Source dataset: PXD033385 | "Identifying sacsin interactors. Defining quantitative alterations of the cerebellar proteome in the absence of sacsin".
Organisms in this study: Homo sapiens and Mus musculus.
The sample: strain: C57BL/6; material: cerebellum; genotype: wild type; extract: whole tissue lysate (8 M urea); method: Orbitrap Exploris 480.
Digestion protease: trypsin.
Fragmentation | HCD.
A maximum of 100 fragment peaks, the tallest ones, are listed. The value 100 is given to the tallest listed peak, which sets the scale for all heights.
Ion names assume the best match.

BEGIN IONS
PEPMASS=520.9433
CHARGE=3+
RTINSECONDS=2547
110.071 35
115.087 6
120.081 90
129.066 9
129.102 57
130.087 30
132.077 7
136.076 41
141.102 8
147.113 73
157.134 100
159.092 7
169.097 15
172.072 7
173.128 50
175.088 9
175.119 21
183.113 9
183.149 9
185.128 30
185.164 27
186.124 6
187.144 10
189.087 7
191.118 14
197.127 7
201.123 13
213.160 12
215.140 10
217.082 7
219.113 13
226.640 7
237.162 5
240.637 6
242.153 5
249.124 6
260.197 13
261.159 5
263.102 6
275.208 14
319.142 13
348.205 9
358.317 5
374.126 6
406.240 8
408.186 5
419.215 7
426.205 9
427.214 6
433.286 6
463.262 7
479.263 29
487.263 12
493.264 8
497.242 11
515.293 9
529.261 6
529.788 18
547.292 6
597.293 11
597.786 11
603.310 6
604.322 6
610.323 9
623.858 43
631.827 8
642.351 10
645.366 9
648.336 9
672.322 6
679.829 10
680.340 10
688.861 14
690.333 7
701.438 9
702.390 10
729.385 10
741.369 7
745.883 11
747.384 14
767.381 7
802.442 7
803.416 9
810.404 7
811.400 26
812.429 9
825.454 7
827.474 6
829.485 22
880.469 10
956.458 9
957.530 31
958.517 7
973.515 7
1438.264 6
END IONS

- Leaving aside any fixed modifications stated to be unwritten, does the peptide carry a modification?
  Yes (trioxidation on C12).

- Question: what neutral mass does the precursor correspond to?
  Take the m/z, subtract 1.00728, multiply what remains by 3, and you get 1559.808 Da.

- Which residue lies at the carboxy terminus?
  Lysine (K)

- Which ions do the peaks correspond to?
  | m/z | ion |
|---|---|
| 110.071 | immonium H |
| 120.081 | immonium F |
| 129.102 | y1-18 |
| 130.087 | y1-17 |
| 147.113 | y1 |
| 157.134 | a2 |
| 185.128 | b2 |
| 249.124 | y4^2 |
| 275.208 | y2 |
| 319.142 | internal NGF |
| 348.205 | internal PLH |
| 426.205 | y3 |
| 479.263 | y8^2 |
| 497.242 | y4 |
| 529.788 | y9^2 |
| 610.323 | y5 |
| 631.827 | y11^2 |
| 680.340 | y12-17^2 |
| 688.861 | y12^2 |
| 747.384 | y6 |
| 957.530 | y8 |

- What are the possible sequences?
  ALNGFTPLHIAC[Trioxidation]KK
Assignment confidence: 0.90
Close rivals: nothing close

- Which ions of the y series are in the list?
  y1, y2, y3, y4, y5, y6, y8, y9, y11 and y12.

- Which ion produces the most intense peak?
  Peak at m/z 157.134, assigned a2: the first 2 residues (AL), charge 1+, minus CO.

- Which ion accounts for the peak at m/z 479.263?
  The annotation at m/z 479.263 is y8^2, which stands for the last 8 residues (PLHIACKK), charge 2+.

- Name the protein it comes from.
  Ankyrin-1 (ANK1, P16157, Homo sapiens), residues 368 to 381 (not unique: other genes encoding it, 5).